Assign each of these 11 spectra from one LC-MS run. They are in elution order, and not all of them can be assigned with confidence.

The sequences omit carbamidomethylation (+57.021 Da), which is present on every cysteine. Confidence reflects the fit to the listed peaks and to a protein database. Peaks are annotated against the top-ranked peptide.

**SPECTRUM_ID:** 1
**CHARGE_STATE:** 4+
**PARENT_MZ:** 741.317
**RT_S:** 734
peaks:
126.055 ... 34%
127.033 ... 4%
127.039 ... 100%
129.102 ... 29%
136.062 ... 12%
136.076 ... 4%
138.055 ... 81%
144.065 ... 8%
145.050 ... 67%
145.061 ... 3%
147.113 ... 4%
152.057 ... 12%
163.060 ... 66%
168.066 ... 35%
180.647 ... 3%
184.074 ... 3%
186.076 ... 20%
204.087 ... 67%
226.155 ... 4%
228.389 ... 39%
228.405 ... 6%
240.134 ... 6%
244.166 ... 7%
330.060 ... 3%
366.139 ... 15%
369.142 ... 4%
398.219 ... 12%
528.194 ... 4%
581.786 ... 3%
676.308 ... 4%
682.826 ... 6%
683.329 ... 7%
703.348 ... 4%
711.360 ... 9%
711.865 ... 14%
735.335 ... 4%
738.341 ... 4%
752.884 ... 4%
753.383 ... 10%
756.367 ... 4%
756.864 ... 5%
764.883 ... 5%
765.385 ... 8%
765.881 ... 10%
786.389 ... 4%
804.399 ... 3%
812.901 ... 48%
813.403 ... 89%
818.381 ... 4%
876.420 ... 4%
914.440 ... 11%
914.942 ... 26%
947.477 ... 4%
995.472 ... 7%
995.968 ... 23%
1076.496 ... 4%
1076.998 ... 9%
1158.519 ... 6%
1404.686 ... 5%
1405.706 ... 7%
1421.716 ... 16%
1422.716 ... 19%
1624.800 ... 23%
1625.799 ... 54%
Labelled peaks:
y1+: 147.113
b3+: 398.219
b5+: 676.308
b7+: 818.381
y1-H2O+: 129.102
ox HexNAc fragment: 138.055
ox HexNAc fragment: 144.065
ox HexNAc-2H2O: 168.066
ox HexNAc-H2O: 186.076
ox HexNAc: 204.087
ox HexHexNAc: 366.139
ox Hex2HexNAc: 528.194
Y0++: 711.360
Y1++: 812.901
Y2++: 914.440
Y3++: 995.472
Y4++: 1076.496
Y0+: 1421.716
Y1+: 1624.800
Y immonium: 136.076
Y0++ iso1: 711.865
Y1++ iso1: 813.403
Y4++ iso1: 1076.998
Y0+ iso1: 1422.716
Best hit: LFHYDAAKN[Glycan:HexNAc2Hex7]QSK
Confidence in the match: 90%
PTMs: an N-glycan of composition HexNAc2Hex7 on N9
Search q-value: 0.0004
Observed mass: 2961.239 Da

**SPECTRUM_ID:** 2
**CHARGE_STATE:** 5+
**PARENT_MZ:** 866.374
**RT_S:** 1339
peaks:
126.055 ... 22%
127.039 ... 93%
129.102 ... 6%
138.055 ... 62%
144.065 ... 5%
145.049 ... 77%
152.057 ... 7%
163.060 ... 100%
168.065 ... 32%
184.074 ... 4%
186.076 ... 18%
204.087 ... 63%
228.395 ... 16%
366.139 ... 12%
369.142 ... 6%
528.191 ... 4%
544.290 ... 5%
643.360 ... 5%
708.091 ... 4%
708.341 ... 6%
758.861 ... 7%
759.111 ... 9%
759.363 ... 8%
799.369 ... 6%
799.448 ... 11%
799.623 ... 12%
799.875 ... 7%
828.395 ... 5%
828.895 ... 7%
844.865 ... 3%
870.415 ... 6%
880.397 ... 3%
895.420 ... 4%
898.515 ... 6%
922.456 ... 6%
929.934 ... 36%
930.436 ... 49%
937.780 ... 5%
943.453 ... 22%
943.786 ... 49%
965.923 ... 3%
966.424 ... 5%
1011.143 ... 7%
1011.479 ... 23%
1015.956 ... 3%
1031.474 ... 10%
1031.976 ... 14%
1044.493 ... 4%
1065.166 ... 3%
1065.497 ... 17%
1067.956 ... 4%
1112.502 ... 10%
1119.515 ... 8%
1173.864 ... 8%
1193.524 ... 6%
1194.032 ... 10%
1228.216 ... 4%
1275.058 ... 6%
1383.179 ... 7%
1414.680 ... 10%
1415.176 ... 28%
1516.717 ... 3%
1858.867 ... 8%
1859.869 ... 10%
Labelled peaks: none made
Best hit: not identified
Observed mass: 4326.834 Da

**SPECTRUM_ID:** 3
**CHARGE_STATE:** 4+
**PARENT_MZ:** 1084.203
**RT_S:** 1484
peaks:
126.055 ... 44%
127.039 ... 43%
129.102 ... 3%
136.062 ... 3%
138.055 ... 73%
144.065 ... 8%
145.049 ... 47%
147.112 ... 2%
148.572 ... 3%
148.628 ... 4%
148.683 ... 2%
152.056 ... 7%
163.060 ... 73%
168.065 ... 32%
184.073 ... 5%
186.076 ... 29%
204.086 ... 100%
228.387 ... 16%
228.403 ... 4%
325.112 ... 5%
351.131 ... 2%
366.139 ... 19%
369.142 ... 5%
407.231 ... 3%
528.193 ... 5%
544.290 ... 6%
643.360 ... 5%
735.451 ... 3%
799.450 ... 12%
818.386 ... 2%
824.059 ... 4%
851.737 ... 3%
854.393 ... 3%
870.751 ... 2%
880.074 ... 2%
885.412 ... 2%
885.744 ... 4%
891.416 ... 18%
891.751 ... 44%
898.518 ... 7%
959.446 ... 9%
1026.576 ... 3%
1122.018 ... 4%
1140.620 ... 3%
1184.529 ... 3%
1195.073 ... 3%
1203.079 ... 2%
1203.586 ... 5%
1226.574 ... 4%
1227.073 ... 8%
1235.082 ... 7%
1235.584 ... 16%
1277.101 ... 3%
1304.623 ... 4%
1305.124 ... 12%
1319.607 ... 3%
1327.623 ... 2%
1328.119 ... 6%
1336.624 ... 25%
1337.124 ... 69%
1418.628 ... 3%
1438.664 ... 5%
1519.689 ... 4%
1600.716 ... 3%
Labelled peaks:
y1+: 147.112
y3+: 407.231
y4+: 544.290
y5+: 643.360
y7+: 799.450
y8+: 898.518
y10+: 1026.576
y11+: 1140.620
y1-H2O+: 129.102
y7-CH4SO+: 735.451
ox HexNAc fragment: 138.055
ox HexNAc fragment: 144.065
ox HexNAc-2H2O: 168.065
ox HexNAc-H2O: 186.076
ox HexNAc: 204.086
ox HexHexNAc: 366.139
ox Hex2HexNAc: 528.193
Y1+++: 891.416
Y0++: 1235.082
Y1++: 1336.624
Y1+++ iso1: 891.751
Y0++ iso1: 1235.584
Y1++ iso1: 1337.124
Best hit: LN[Glycan:HexNAc2Hex9]GTHQTGCSSADNGAVGVVHM[Oxidation]IK
Confidence in the match: 90%
PTMs: an N-glycan of composition HexNAc2Hex9 on N2 and oxidation on M22
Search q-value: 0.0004
Observed mass: 4332.783 Da

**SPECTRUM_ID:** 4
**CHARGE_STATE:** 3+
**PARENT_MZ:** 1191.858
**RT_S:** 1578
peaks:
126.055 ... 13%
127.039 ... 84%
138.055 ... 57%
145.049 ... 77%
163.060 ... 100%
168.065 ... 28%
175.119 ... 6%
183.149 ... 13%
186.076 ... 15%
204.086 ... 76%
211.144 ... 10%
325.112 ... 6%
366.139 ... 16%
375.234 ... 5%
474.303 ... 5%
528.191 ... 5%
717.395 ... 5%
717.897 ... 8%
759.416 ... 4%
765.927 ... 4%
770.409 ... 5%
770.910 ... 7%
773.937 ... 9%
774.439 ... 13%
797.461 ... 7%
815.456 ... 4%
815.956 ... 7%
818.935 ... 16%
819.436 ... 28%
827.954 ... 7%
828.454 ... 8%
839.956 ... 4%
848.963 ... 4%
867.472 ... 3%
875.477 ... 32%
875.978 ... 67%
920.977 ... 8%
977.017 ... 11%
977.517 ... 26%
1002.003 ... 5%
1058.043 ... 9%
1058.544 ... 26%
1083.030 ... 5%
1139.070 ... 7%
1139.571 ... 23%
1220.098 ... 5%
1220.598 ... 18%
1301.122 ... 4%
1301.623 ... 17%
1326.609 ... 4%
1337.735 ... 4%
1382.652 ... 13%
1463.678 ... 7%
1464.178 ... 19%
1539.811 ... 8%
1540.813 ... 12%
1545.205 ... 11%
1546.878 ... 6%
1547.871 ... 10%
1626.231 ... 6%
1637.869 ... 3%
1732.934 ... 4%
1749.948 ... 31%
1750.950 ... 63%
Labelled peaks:
y1+: 175.119
y3+: 375.234
y4+: 474.303
y7+: 797.461
y13++: 717.395
b2+: 211.144
b8-H2O+: 819.436
a2+: 183.149
ox HexNAc fragment: 138.055
ox HexNAc-2H2O: 168.065
ox HexNAc-H2O: 186.076
ox HexNAc: 204.086
ox HexHexNAc: 366.139
ox Hex2HexNAc: 528.191
Y0++: 773.937
Y1++: 875.477
Y2++: 977.017
Y3++: 1058.043
Y4++: 1139.070
Y5++: 1220.098
Y0+: 1546.878
Y1+: 1749.948
y13++ iso1: 717.897
Y0++ iso1: 774.439
Y1++ iso1: 875.978
Y0+ iso1: 1547.871
Y1+ iso1: 1750.950
Best hit: IPPQTN[Glycan:HexNAc2Hex10]VSHVVTVR
Confidence in the match: 90%
PTMs: an N-glycan of composition HexNAc2Hex10 on N6
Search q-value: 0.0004
Observed mass: 3572.552 Da

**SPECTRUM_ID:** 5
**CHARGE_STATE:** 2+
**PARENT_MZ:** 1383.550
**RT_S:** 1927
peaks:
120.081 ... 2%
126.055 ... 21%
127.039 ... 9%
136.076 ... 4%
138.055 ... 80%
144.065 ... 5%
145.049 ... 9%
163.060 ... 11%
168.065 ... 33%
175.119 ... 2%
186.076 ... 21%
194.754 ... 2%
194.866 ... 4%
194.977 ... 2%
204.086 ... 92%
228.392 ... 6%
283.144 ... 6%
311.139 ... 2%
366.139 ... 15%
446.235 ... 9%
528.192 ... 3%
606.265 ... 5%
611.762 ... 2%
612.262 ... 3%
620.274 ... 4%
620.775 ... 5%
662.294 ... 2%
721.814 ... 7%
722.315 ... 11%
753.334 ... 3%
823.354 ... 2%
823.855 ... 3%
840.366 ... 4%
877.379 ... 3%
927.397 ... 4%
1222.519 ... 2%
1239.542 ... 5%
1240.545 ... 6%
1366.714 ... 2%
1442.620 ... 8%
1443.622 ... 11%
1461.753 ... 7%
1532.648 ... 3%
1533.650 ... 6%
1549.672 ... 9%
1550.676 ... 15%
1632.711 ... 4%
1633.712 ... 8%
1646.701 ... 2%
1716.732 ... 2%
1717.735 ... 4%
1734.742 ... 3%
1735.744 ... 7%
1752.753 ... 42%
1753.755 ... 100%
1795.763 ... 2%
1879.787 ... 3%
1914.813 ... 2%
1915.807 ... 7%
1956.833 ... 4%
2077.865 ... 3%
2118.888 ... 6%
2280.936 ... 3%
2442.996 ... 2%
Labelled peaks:
y1+: 175.119
y4+: 446.235
y5+: 606.265
y6+: 753.334
y7+: 840.366
y8+: 927.397
y11+: 1239.542
y11++: 620.274
b2+: 311.139
y11-NH3+: 1222.519
y11-NH3++: 611.762
a2+: 283.144
ox HexNAc fragment: 138.055
ox HexNAc fragment: 144.065
ox HexNAc-2H2O: 168.065
ox HexNAc-H2O: 186.076
ox HexNAc: 204.086
ox HexHexNAc: 366.139
ox Hex2HexNAc: 528.192
Y0+: 1549.672
Y1+: 1752.753
F immonium: 120.081
Y immonium: 136.076
y11-NH3++ iso1: 612.262
y11++ iso1: 620.775
y11+ iso1: 1240.545
Y0+ iso1: 1550.676
Best hit: YFPTN[Glycan:HexNAc2Hex5]SSFCPSSR
Confidence in the match: 90%
PTMs: an N-glycan of composition HexNAc2Hex5 on N5
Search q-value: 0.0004
Observed mass: 2765.085 Da

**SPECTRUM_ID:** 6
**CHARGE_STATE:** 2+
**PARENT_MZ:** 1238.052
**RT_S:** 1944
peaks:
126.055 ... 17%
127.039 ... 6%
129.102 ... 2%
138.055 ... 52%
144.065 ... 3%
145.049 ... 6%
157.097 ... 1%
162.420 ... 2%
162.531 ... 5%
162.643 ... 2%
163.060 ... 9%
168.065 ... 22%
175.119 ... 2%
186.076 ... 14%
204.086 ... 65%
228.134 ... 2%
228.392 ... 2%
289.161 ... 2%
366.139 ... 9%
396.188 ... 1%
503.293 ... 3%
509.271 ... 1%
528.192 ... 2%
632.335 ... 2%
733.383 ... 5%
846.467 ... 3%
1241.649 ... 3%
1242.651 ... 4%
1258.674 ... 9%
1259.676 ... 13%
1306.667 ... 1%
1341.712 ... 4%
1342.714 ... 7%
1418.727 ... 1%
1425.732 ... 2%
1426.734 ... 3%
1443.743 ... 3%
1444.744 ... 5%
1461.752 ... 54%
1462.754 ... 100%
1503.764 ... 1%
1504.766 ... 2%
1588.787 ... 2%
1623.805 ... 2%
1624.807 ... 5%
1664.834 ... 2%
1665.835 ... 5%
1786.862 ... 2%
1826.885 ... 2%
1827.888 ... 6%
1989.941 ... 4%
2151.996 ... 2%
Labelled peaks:
y1+: 175.119
y2+: 289.161
y4+: 503.293
y5+: 632.335
y6+: 733.383
y7+: 846.467
b2+: 157.097
b3+: 228.134
b5-NH3+: 396.188
b6-NH3+: 509.271
a2+: 129.102
ox HexNAc fragment: 138.055
ox HexNAc fragment: 144.065
ox HexNAc-2H2O: 168.065
ox HexNAc-H2O: 186.076
ox HexNAc: 204.086
ox HexHexNAc: 366.139
ox Hex2HexNAc: 528.192
Y0+: 1258.674
Y1+: 1461.752
Y2+: 1664.834
Y3+: 1826.885
Y0+ iso1: 1259.676
Best hit: GVAAN[Glycan:HexNAc2Hex5]LTETLNR
Confidence in the match: 90%
PTMs: an N-glycan of composition HexNAc2Hex5 on N5
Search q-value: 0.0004
Observed mass: 2474.089 Da

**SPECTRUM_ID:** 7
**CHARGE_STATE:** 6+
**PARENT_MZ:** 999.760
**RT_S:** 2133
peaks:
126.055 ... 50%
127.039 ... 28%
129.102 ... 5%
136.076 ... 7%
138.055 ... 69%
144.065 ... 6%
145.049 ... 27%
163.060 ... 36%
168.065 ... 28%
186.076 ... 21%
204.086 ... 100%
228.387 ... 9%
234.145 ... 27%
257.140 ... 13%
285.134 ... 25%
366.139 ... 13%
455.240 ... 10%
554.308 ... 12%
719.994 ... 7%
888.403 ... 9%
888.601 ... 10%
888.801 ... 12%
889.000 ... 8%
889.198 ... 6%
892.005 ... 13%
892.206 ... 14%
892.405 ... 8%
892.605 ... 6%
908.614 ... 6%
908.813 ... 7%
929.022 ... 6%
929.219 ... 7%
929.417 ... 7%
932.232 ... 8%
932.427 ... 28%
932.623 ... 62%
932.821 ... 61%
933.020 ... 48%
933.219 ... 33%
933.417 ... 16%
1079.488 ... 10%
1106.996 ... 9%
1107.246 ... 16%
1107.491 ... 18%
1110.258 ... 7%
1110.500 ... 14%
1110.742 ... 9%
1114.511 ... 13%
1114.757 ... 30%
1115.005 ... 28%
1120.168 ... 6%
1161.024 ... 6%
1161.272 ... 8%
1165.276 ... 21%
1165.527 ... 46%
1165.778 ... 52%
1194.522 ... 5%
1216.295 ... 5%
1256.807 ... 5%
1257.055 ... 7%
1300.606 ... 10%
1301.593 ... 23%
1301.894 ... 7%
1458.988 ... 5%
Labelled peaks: none made
Best hit: unassigned
Observed mass: 5992.516 Da

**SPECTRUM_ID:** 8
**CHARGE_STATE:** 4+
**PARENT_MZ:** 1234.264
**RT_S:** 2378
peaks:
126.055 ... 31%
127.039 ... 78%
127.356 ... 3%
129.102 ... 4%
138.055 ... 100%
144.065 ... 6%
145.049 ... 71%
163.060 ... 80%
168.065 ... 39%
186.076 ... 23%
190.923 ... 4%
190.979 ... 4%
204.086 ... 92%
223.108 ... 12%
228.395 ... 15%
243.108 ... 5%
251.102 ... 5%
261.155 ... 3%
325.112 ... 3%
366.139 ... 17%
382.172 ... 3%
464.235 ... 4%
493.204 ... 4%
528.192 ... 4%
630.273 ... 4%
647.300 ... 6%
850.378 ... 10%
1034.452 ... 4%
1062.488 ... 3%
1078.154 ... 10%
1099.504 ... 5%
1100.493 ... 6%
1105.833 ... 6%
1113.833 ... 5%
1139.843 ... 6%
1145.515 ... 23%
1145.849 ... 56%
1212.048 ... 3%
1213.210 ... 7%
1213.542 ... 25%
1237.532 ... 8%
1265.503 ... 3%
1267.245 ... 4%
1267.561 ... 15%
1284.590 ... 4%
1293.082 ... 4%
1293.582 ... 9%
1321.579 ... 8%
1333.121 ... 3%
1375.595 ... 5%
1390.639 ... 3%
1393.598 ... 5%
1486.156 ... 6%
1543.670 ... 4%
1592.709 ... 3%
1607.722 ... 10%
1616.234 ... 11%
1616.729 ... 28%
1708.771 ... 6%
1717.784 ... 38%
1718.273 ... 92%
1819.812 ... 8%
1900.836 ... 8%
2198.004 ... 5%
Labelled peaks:
y2+: 261.155
y6+: 647.300
y9+: 1034.452
b2+: 251.102
b4+: 493.204
b10+: 1265.503
b11+: 1393.598
b13+: 1592.709
b18+: 2198.004
b18++: 1099.504
b21++: 1293.082
b25++: 1486.156
y1-H2O+: 129.102
y6-NH3+: 630.273
b11-H2O+: 1375.595
a2+: 223.108
ox HexNAc fragment: 138.055
ox HexNAc fragment: 144.065
ox HexNAc-2H2O: 168.065
ox HexNAc-H2O: 186.076
ox HexNAc: 204.086
ox HexHexNAc: 366.139
ox Hex2HexNAc: 528.192
Y1+++: 1145.515
Y2+++: 1213.210
Y0++: 1616.234
int(NQ): 243.108
Y1+++ iso1: 1145.849
Y2+++ iso1: 1213.542
b21++ iso1: 1293.582
Y0++ iso1: 1616.729
Best hit: SYNQYDVEEHKQATYLLDHSYPSSDN[Glycan:HexNAc2Hex8]K
Confidence in the match: 90%
PTMs: an N-glycan of composition HexNAc2Hex8 on N26
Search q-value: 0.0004
Observed mass: 4933.027 Da

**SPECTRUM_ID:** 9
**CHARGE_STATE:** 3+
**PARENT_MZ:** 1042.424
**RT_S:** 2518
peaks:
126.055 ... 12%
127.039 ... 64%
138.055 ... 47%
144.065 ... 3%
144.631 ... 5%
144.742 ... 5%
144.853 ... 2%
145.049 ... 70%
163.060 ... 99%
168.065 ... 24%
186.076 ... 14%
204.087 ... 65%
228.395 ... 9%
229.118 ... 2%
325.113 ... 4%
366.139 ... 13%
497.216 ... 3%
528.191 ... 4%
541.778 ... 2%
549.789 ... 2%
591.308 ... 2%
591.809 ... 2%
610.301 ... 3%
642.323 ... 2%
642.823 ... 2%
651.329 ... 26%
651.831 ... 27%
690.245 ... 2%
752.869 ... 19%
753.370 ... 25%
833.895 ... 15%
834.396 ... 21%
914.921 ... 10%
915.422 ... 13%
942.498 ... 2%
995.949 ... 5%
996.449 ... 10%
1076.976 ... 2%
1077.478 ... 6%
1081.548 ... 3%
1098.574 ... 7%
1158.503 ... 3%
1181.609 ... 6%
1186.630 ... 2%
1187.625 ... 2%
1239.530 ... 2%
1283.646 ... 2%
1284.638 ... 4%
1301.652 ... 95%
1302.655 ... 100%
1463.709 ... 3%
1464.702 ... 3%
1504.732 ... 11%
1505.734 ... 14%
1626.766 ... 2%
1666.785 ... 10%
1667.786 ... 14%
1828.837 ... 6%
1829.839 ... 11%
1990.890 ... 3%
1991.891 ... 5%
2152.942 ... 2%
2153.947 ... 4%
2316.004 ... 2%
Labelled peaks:
b2+: 229.118
b4+: 497.216
b5+: 610.301
ox HexNAc fragment: 138.055
ox HexNAc fragment: 144.065
ox HexNAc-2H2O: 168.065
ox HexNAc-H2O: 186.076
ox HexNAc: 204.087
ox HexHexNAc: 366.139
ox Hex2HexNAc: 528.191
Y0++: 549.789
Y1++: 651.329
Y2++: 752.869
Y3++: 833.895
Y4++: 914.921
Y5++: 995.949
Y0+: 1098.574
Y1+: 1301.652
Y2+: 1504.732
Y3+: 1666.785
Y4+: 1828.837
Y5+: 1990.890
Y1++ iso1: 651.831
Y2++ iso1: 753.370
Y3++ iso1: 834.396
Y4++ iso1: 915.422
Y5++ iso1: 996.449
Y1+ iso1: 1302.655
Y2+ iso1: 1505.734
Y3+ iso1: 1667.786
Y4+ iso1: 1829.839
Y5+ iso1: 1991.891
Best hit: DLMHLN[Glycan:HexNAc2Hex10]LSR
Confidence in the match: 90%
PTMs: an N-glycan of composition HexNAc2Hex10 on N6
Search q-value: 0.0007
Observed mass: 3124.250 Da

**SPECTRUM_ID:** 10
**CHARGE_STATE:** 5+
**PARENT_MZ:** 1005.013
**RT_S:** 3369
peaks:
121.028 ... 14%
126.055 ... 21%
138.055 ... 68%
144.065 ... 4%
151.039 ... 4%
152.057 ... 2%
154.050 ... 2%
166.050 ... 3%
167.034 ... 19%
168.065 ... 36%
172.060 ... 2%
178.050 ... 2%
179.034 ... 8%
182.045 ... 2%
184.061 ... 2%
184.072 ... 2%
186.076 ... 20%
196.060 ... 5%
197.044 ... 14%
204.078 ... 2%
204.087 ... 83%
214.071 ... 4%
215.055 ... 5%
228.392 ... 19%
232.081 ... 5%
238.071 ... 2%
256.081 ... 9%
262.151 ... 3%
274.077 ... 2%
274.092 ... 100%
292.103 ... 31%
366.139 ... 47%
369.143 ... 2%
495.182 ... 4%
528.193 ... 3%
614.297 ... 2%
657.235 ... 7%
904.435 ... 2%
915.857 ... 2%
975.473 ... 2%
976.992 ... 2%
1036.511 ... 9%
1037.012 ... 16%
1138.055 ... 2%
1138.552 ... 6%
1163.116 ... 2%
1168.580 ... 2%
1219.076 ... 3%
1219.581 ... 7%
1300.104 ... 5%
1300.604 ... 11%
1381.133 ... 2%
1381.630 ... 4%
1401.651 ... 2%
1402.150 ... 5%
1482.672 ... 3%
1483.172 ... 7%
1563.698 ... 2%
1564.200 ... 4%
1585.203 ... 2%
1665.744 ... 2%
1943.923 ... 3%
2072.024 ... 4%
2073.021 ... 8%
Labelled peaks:
y2+: 262.151
b5+: 614.297
b10+: 1168.580
ox HexNAc fragment: 138.055
ox HexNAc fragment: 144.065
ox HexNAc-2H2O: 168.065
ox HexNAc-H2O: 186.076
ox HexNAc: 204.087
ox NeuAc-H2O: 274.092
ox NeuAc: 292.103
ox HexHexNAc: 366.139
ox Hex2HexNAc: 528.193
ox HexHexNAcNeuAc: 657.235
Y1++: 1036.511
Y2++: 1138.055
Y3++: 1219.076
Y4++: 1300.104
Y5++: 1381.133
Y1+: 2072.024
Y1++ iso1: 1037.012
Y2++ iso1: 1138.552
Y3++ iso1: 1219.581
Y4++ iso1: 1300.604
Y5++ iso1: 1381.630
Y1+ iso1: 2073.021
Best hit: KLCPDCPLLAPLN[Glycan:HexNAc5Hex6NeuAc4]DSR
Confidence in the match: 90%
PTMs: an N-glycan of composition HexNAc5Hex6NeuAc4 on N13
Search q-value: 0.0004
Observed mass: 5020.029 Da

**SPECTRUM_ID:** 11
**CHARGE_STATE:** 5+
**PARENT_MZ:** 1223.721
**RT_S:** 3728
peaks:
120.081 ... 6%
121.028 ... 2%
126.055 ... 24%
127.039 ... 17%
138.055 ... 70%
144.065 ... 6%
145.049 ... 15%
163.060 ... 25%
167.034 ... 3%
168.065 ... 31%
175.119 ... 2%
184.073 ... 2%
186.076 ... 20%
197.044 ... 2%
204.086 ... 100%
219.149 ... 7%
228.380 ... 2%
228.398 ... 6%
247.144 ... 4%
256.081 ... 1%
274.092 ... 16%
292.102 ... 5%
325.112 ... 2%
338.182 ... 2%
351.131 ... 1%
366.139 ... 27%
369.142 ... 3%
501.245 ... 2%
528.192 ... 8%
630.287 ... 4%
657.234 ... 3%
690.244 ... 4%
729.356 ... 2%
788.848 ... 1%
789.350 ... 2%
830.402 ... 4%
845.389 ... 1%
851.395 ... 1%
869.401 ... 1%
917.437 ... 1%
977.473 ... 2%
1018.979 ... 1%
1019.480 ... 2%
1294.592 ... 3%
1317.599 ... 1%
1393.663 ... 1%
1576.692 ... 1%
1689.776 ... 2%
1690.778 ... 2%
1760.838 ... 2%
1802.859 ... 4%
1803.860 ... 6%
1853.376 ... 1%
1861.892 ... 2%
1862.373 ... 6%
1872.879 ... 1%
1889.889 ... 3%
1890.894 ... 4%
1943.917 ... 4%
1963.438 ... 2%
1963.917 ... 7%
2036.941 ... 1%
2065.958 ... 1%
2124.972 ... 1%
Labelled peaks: none made
Best hit: no confident match
Observed mass: 6113.569 Da

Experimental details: The study covers Spodoptera frugiperda and Trichoplusia ni. Qualitative glycoproteomic survey of the native N-glycoproteome of insect cell lines used for recombinant protein production, looking for non-human glycan features such as phosphorylcholine and glucuronic acid. Whole-cell tryptic digests were enriched for glycopeptides by ion-pairing HILIC, and individual fractions were analysed by LC-MS/MS. These runs are fractions of a single pooled Sf9 sample. Sample details: strain: Sf9; material: whole cell lysate; medium: IPL-41 medium without additives; time: 4 days; extract: tryptic glycopeptides, IP-HILIC enriched; fraction: IP-HILIC fraction 37. Proteins were proteolysed with trypsin. Data were collected on Orbitrap Exploris 480.